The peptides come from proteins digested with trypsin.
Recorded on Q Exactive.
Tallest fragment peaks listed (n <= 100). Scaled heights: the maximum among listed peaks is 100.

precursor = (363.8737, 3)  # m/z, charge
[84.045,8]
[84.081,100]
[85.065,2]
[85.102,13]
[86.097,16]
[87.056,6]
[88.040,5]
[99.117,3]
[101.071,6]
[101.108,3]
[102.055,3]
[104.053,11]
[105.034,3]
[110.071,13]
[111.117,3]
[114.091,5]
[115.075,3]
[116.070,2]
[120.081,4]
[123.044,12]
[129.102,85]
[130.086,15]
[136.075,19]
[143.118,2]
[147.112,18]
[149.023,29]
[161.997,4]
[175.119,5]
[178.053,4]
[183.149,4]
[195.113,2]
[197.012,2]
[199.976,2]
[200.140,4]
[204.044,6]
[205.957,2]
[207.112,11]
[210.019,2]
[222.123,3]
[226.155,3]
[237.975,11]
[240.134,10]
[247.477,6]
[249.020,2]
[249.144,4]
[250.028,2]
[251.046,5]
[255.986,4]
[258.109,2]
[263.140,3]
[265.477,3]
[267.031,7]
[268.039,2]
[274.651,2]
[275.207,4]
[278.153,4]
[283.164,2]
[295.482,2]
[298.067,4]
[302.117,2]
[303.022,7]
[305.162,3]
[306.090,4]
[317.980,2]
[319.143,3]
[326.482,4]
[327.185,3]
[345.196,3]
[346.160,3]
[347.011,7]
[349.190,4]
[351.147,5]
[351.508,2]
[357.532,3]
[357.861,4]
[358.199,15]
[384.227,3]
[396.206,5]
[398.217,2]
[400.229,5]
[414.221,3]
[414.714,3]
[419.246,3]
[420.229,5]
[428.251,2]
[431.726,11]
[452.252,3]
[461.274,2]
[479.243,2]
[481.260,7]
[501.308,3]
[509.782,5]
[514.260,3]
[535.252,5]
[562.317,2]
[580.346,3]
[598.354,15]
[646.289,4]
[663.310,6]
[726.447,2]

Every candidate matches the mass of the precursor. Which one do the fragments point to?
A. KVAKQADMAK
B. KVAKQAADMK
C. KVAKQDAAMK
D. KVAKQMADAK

Best fit: C
A count of matched b and y ions gives 7 for A, 7 for B, 9 for C and 6 for D.

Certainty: 0.99
Marked peaks: 147.112 y1 +K | 278.153 y2 +M | 349.190 y3 +A | 420.229 y4 +A | 535.252 y5 +D | 663.310 y6 +Q | 396.206 y7^2 +K | 431.726 y8^2 +A | 481.260 y9^2 +V | 129.102 y1-H2O | 130.086 y1-NH3 | 646.289 y6-NH3 | 327.185 b6-NH3^2 | 398.217 b8-NH3^2 | 101.108 a1 | 358.199 precursor-NH3^3 | 84.045 imm(Q-NH3) | 84.081 imm(K-NH3) | 88.040 imm(D) | 101.071 imm(Q) | 104.053 imm(M)